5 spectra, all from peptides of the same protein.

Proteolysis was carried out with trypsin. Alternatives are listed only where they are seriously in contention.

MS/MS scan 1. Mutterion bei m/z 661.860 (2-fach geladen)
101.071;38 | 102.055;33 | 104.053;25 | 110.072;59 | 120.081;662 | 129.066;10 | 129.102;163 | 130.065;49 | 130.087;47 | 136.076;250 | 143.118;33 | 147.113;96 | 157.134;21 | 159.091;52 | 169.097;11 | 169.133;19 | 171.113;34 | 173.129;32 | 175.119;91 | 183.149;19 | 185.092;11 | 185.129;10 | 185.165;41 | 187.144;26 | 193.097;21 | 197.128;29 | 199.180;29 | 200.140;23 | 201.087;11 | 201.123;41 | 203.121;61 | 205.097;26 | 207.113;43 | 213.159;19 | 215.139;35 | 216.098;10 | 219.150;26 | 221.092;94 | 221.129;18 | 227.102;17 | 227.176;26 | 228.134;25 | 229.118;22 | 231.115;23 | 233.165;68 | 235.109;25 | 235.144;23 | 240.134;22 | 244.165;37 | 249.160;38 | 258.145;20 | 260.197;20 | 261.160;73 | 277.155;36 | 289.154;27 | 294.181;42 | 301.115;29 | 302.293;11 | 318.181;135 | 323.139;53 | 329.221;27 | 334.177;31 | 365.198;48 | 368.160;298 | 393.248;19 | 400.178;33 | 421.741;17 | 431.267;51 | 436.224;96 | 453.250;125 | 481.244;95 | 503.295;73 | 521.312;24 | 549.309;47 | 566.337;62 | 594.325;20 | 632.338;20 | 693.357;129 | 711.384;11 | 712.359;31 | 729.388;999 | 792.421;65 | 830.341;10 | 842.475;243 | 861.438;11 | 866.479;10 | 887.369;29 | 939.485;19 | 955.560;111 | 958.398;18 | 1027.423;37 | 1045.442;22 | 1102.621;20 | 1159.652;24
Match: YGFLLPESQIR, probability 0.99
Assigned peaks:
175.119 → y1
503.295 → y4
632.338 → y5
729.388 → y6
365.198 → y6²⁺
842.475 → y7
421.741 → y7²⁺
955.560 → y8
1102.621 → y9
1159.652 → y10
221.092 → b2
368.160 → b3
481.244 → b4
594.325 → b5
711.384 → y6-H2O
712.359 → y6-NH3
193.097 → a2
453.250 → a4
566.337 → a5
199.180 → internal LL-CO
205.097 → internal GF
216.098 → internal SQ
227.102 → internal PE
227.176 → internal LL
233.165 → internal FL-CO
261.160 → internal FL
318.181 → internal GFL
431.267 → internal GFLL
101.071 → immonium Q
102.055 → immonium E
120.081 → immonium F
136.076 → immonium Y

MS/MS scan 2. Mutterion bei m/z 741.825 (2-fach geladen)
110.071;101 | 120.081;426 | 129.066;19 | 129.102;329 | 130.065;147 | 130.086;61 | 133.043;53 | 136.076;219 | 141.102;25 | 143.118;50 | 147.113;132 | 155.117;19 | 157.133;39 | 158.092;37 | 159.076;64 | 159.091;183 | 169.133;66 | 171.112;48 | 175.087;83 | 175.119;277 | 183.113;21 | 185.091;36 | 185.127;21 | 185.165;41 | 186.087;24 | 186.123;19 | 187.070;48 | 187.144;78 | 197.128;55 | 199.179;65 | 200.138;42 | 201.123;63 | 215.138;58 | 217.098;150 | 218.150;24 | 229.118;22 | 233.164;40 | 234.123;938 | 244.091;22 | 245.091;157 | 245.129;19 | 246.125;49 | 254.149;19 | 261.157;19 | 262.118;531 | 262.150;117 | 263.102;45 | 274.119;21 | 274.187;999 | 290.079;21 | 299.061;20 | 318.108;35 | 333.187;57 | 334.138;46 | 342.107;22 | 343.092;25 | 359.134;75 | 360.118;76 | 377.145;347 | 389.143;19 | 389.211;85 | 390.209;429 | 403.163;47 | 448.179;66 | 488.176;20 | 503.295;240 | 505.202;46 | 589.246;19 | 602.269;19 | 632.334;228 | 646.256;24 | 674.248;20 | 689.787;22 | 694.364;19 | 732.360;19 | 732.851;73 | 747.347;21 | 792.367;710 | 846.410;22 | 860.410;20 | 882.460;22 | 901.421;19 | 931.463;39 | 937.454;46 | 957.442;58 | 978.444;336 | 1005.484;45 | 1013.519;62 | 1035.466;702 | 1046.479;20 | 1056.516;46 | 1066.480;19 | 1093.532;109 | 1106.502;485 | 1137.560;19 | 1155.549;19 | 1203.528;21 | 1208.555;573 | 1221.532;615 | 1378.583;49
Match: NFDAGWC[Carbamidomethyl]EIGASR, probability 0.99
Assigned peaks:
175.119 → y1
262.150 → y2
333.187 → y3
390.209 → y4
503.295 → y5
632.334 → y6
792.367 → y7
978.444 → y8
1035.466 → y9
1106.502 → y10
1221.532 → y11
262.118 → b2
377.145 → b3
448.179 → b4
505.202 → b5
158.092 → y1-NH3
1203.528 → y11-H2O
245.091 → b2-NH3
359.134 → b3-H2O
360.118 → b3-NH3
488.176 → b5-NH3
234.123 → a2
129.066 → internal AG
143.118 → internal IG-CO
159.076 → internal AS
171.112 → internal IG
187.070 → internal DA
244.091 → internal DAG
263.102 → internal FD
290.079 → internal C[Carbamidomethyl]E
334.138 → internal FDA
403.163 → internal C[Carbamidomethyl]EI
589.246 → internal WC[Carbamidomethyl]EI
120.081 → immonium F
133.043 → immonium C(cam)
159.091 → immonium W

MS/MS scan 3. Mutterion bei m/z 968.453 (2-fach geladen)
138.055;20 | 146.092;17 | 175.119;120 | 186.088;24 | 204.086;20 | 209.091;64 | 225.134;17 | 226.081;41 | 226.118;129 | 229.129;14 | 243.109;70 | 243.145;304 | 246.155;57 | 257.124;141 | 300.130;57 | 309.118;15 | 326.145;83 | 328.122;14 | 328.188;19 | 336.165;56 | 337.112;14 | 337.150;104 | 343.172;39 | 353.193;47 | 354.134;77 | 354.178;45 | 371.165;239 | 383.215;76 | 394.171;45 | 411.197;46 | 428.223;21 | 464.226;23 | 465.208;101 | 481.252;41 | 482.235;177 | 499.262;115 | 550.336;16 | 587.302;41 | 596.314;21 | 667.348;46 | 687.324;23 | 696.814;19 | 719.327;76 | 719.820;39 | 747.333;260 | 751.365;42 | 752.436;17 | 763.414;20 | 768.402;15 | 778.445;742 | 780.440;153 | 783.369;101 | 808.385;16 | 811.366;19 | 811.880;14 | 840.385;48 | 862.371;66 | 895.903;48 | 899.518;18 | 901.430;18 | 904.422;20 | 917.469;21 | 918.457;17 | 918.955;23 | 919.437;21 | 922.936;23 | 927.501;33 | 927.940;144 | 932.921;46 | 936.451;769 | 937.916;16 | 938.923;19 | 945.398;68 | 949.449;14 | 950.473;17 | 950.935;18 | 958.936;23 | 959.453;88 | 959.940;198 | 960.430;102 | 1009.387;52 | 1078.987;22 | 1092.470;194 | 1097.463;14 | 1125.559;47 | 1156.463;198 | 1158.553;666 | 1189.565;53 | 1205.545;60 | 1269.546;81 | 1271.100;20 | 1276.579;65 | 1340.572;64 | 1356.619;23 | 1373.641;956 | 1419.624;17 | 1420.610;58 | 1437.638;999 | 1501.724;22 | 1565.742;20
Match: AGQNKPAIFM[Oxidation]DC[Carbamidomethyl]GFHAR, probability 0.99
Assigned peaks:
175.119 → y1
246.155 → y2
383.215 → y3
587.302 → y5
747.333 → y6
862.371 → y7
1009.387 → y8
1156.463 → y9
1269.546 → y10
1340.572 → y11
1437.638 → y12
719.327 → y12²⁺
1565.742 → y13
783.369 → y13²⁺
840.385 → y14²⁺
904.422 → y15²⁺
932.921 → y16²⁺
257.124 → b3
371.165 → b4
499.262 → b5
596.314 → b6
667.348 → b7
780.440 → b8
927.501 → b9
1189.565 → b11
945.398 → y8-CH4SO
1092.470 → y9-CH4SO
1205.545 → y10-CH4SO
1276.579 → y11-CH4SO
1373.641 → y12-CH4SO
1419.624 → y12-H2O
1420.610 → y12-NH3
687.324 → y12-CH4SO²⁺
1501.724 → y13-CH4SO
751.365 → y13-CH4SO²⁺
895.903 → y15-NH3²⁺
354.134 → b4-NH3
481.252 → b5-H2O
482.235 → b5-NH3
763.414 → b8-NH3
1125.559 → b11-CH4SO
229.129 → a3
343.172 → a4
752.436 → a8
936.451 → precursor-CH4SO²⁺
959.453 → precursor-H2O²⁺
959.940 → precursor-NH3²⁺
300.130 → internal GQN
428.223 → internal GQNK

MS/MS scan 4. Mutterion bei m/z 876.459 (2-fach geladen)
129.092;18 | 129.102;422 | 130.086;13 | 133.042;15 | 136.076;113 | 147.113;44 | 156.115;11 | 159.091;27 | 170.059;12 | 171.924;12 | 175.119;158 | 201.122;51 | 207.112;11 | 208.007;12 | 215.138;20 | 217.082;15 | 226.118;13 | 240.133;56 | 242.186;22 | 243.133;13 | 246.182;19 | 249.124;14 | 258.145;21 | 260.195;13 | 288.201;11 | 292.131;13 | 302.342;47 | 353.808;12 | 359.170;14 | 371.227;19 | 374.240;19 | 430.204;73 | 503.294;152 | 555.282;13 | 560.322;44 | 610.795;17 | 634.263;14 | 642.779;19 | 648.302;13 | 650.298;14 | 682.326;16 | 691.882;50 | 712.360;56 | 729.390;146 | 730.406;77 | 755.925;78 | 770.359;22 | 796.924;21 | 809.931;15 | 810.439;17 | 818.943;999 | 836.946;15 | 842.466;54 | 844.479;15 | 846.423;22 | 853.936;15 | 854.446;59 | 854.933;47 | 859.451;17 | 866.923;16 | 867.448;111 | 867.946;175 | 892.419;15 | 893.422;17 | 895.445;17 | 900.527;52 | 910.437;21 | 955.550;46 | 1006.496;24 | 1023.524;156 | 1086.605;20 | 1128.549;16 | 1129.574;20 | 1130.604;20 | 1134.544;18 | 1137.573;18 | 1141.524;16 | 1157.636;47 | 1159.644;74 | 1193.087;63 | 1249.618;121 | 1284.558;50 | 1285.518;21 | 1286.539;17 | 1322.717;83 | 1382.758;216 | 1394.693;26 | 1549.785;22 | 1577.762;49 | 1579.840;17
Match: DTGRYGFLLPESQIR, probability 0.99
Assigned peaks:
175.119 → y1
288.201 → y2
503.294 → y4
729.390 → y6
842.466 → y7
955.550 → y8
1159.644 → y10
1322.717 → y11
818.943 → y14²⁺
217.082 → b2
430.204 → b4
910.437 → b8
1023.524 → b9
1249.618 → b11
712.360 → y6-NH3
809.931 → y14-H2O²⁺
810.439 → y14-NH3²⁺
892.419 → b8-H2O
893.422 → b8-NH3
1006.496 → b9-NH3
867.448 → precursor-H2O²⁺
867.946 → precursor-NH3²⁺
374.240 → internal FLL
136.076 → immonium Y

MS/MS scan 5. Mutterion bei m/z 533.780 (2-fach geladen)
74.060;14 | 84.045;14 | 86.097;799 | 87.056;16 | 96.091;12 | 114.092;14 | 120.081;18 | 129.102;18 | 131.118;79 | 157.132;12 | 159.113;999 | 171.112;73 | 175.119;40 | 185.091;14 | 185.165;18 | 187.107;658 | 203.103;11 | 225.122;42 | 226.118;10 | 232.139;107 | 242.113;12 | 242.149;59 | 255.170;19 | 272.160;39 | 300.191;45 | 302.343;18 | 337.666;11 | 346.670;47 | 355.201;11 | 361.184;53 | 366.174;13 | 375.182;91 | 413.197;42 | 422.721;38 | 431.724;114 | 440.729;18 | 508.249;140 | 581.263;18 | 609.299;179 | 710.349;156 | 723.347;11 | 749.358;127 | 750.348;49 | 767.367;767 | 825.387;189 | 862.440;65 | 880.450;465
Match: SVIGTTFEGR, probability 0.99
Assigned peaks:
175.119 → y1
232.139 → y2
361.184 → y3
508.249 → y4
609.299 → y5
710.349 → y6
767.367 → y7
880.450 → y8
440.729 → y8²⁺
187.107 → b2
300.191 → b3
346.670 → y6-H2O²⁺
749.358 → y7-H2O
375.182 → y7-H2O²⁺
862.440 → y8-H2O
431.724 → y8-H2O²⁺
159.113 → a2
171.112 → internal IG
185.091 → internal TT-H2O
203.103 → internal TT
272.160 → internal IGT
74.060 → immonium T
84.045 → immonium E-H2O
86.097 → immonium L/I
120.081 → immonium F

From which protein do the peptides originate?
Carboxypeptidase B (CPB1, P15086, Homo sapiens).

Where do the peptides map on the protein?
SVIGTTFEGR (143-152), AGQNKPAIFMDCGFHAR (162-178), NFDAGWCEIGASR (253-265), DTGRYGFLLPESQIR (381-395), YGFLLPESQIR (385-395).

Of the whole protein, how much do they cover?
Sequence coverage is 13% (55 of 417 residues).